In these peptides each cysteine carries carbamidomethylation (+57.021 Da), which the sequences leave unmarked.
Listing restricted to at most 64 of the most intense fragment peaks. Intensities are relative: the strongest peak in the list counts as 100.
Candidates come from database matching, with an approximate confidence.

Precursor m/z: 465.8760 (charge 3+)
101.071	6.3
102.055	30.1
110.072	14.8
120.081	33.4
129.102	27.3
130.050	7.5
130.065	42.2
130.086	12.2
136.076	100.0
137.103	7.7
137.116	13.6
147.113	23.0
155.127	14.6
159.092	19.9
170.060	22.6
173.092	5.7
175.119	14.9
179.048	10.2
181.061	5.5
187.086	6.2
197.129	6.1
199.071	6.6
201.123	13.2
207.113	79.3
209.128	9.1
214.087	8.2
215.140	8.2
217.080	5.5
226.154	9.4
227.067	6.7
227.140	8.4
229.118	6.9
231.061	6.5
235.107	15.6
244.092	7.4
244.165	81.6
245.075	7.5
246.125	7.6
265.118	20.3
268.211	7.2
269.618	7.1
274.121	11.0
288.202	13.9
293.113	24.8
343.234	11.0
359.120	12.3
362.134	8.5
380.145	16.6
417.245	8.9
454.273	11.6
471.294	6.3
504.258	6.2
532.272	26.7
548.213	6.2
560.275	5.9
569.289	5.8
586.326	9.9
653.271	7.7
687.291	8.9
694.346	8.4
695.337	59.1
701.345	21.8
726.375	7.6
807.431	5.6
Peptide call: YESWEDDQVPK (high)
Modified residues: none
Calculated monoisotopic mass: 1394.5990 Da
Precursor mass error: +5.1 ppm
Backbone bonds with an ion: 7 of 10
Source protein: Lipopolysaccharide-responsive and beige-like anchor protein (LRBA, P50851)
Precursor neutral mass: 1394.606 Da
Residues whose order the peaks leave open: Y1-E2, W4-E5
Matched peaks:
- 136.076: immonium Y
- 244.165: y(2)
- 102.055: immonium E
- 129.102: y(1)-18
- 293.113: b(2)
- 147.113: y(1)
- 701.345: y(6)
- 265.118: a(2)
- 159.092: immonium W
- 380.145: b(3)
- 359.120: DDQ internal
- 130.086: y(1)-17
- 343.234: y(3)
- 226.154: y(2)-18
- 362.134: b(3)-18
- 227.140: y(2)-17
- 101.071: immonium Q
- 471.294: y(4)
- 548.213: b(4)-18
- 569.289: y(5)-17

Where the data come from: Species sampled: Homo sapiens. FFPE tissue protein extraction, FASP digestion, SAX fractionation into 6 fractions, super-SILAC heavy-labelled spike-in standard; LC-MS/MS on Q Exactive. Conditions of this sample: material: prostate tissue, FFPE radical prostatectomy; extract: whole cell protein extract, FASP digest; method: super-SILAC spike-in, SAX fractionation, Q Exactive. The peptides come from proteins digested with trypsin. Dissociation method: HCD.